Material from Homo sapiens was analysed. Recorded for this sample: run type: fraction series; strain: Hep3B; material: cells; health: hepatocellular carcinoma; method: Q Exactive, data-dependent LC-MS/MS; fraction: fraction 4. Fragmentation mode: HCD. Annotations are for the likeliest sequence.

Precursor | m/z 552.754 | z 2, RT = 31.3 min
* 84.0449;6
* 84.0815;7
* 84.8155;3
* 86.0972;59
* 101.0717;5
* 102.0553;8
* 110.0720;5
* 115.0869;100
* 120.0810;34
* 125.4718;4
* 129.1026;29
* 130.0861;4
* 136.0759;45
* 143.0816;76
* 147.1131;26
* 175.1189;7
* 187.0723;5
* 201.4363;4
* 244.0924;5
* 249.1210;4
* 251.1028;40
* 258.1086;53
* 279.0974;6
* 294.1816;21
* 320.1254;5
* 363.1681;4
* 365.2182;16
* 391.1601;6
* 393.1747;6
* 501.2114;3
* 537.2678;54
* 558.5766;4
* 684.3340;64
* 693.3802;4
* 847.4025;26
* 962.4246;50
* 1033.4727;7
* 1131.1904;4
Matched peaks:
- y(1) +K, 147.1131
- y(2) +F, 294.1816
- y(3) +A, 365.2182
- y(5) +GD, 537.2678
- y(6) +F, 684.3340
- y(7) +Y, 847.4025
- y(8) +D, 962.4246
- y(9) +A, 1033.4727
- b(2) +AA, 143.0816
- b(3) +D, 258.1086
- y(1)-H2O, 129.1026
- y(1)-NH3, 130.0861
- a(2), 115.0869
- internal-AD, 187.0723
- internal-GDA, 244.0924
- internal-DY-CO, 251.1028
- internal-DY, 279.0974
- internal-FGD, 320.1254
- internal-FGDA, 391.1601
- imm K-NH3, 84.0815
- imm F, 120.0810
- imm Y, 136.0759
Rank 1: AADYFGDAFK, probability 99%
PTMs: none
Bonds covered: 8 of 9
Organism: Homo sapiens
Precursor neutral mass: 1103.493 Da
Residues the ladder does not order: G6-D7